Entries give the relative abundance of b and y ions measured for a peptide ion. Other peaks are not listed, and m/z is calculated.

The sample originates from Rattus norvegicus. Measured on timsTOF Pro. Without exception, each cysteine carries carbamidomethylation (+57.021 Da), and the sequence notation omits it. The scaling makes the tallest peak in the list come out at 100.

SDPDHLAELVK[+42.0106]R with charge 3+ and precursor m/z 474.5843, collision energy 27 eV
peak 610.343 I=100 y(10)²⁺; peak 757.457 I=95 y(6); peak 557.377 I=88 y(4); peak 561.817 I=58 y(9)²⁺; peak 686.420 I=55 y(5)
peak 504.303 I=52 y(8)²⁺; peak 1122.627 I=45 y(9); peak 552.205 I=43 b(5); peak 736.326 I=43 b(7); peak 345.224 I=42 y(2)
peak 665.289 I=40 b(6); peak 444.293 I=38 y(3); peak 870.541 I=30 y(7); peak 1007.600 I=19 y(8); peak 865.369 I=17 b(8)
peak 667.857 I=13 y(11)²⁺

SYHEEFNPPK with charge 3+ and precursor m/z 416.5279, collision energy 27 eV
peak 646.247 I=100 b(5); peak 388.162 I=57 b(3); peak 341.218 I=56 y(3); peak 244.166 I=53 y(2); peak 793.315 I=45 b(6)
peak 499.241 I=35 y(8)²⁺; peak 517.204 I=27 b(4); peak 907.358 I=27 b(7); peak 731.372 I=27 y(6); peak 397.161 I=26 b(6)²⁺
peak 259.106 I=23 b(4)²⁺; peak 997.474 I=23 y(8); peak 454.183 I=22 b(7)²⁺; peak 860.415 I=16 y(7); peak 455.261 I=9 y(4)
peak 602.330 I=4 y(5)

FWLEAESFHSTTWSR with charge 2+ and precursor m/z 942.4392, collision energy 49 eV
peak 576.282 I=100 b(4); peak 334.155 I=83 b(2); peak 647.319 I=80 b(5); peak 447.239 I=68 b(3); peak 448.230 I=68 y(3)
peak 776.361 I=64 b(6); peak 1021.485 I=56 y(8); peak 650.326 I=53 y(5); peak 1108.517 I=53 y(9); peak 737.358 I=52 y(6)
peak 1308.597 I=48 y(11); peak 1437.639 I=42 y(12); peak 549.278 I=41 y(4); peak 1550.723 I=31 y(13); peak 874.417 I=27 y(7)

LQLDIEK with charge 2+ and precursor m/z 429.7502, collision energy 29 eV
peak 504.266 I=100 y(4); peak 389.239 I=62 y(3); peak 617.350 I=48 y(5); peak 276.155 I=44 y(2); peak 242.150 I=43 b(2)
peak 745.409 I=32 y(6)

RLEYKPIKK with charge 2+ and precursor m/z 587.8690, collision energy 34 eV
peak 275.208 I=100 y(2); peak 399.235 I=97 b(3); peak 900.530 I=63 b(7); peak 1028.625 I=56 b(8); peak 690.393 I=51 b(5)
peak 562.298 I=45 b(4); peak 905.545 I=32 y(7); peak 485.345 I=19 y(4); peak 613.440 I=15 y(5); peak 787.446 I=15 b(6)

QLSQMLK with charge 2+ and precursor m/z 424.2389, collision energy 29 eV
peak 719.412 I=100 y(6); peak 588.281 I=63 b(5); peak 391.237 I=60 y(3); peak 606.328 I=46 y(5); peak 519.296 I=41 y(4)
peak 329.182 I=31 b(3)

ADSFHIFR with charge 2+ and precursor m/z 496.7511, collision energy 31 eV
peak 435.271 I=100 y(3); peak 274.103 I=85 b(3); peak 806.431 I=77 y(6); peak 572.330 I=61 y(4); peak 322.187 I=61 y(2)
peak 558.231 I=61 b(5); peak 719.399 I=36 y(5); peak 921.458 I=36 y(7); peak 818.383 I=23 b(7); peak 671.315 I=17 b(6)